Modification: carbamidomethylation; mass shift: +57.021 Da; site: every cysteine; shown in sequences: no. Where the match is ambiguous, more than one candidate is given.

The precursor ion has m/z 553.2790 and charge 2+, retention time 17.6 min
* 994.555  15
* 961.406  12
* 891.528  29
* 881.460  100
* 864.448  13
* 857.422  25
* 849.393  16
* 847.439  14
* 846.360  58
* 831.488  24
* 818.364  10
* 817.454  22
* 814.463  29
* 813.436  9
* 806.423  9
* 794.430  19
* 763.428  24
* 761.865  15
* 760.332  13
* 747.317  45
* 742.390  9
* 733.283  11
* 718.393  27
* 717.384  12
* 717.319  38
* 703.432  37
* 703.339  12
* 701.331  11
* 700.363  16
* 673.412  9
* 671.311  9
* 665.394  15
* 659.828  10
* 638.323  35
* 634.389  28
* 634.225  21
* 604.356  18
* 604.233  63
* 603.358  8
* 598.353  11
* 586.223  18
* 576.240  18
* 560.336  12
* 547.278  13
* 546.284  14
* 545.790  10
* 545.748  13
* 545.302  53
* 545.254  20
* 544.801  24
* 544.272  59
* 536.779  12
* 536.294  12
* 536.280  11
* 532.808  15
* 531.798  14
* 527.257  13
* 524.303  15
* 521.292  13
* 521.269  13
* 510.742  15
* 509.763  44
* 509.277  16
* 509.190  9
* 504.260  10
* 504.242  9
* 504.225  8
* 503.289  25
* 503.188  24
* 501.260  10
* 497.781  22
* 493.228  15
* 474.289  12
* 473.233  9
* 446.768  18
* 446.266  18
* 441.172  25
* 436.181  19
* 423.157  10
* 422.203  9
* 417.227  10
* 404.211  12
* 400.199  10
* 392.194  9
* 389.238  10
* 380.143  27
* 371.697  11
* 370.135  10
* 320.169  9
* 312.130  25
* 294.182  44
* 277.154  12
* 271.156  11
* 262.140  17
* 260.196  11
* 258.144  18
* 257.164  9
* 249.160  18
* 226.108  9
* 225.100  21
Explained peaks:
y2 +LK 260.196
y3 +E 389.238
y6 +EYI 794.430
y7 +S 881.460
y8²⁺ +H 509.763
b2 +SH 225.100
b3 +S 312.130
b4 +E 441.172
b5 +Y 604.233
b6 +I 717.319
b7 +E 846.360
b4-H2O 423.157
b5-H2O 586.223
a5 576.240
a7 818.364
precursor-H2O²⁺ 544.272
internal SEY 380.143
internal SEYI 493.228
Suggested sequence: SHSEYIELK - near certain
Chemical formula: C49H76N12O17 | Precursor error: -1.5 ppm | Intensity explained: 30% | Bonds covered: 7 of 8 | Order not shown by the fragments: L8-K9
Another precursor seems to contribute: SYDHMLVDK, 2+, precursor 554.26. Ions: y2 262.140, y4 474.289, b4 503.188, b5 634.225, y6 742.390, b6 747.317, y7 857.422, b8 961.406

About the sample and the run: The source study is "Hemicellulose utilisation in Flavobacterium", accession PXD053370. The sample originates from Flavobacterium sp. F52. Conditions of this sample: strain: DSM2064 (UW101); material: whole cells; medium: minimal A medium with glucose. Proteins were digested with trypsin. What were the spectra measured on? Orbitrap Fusion.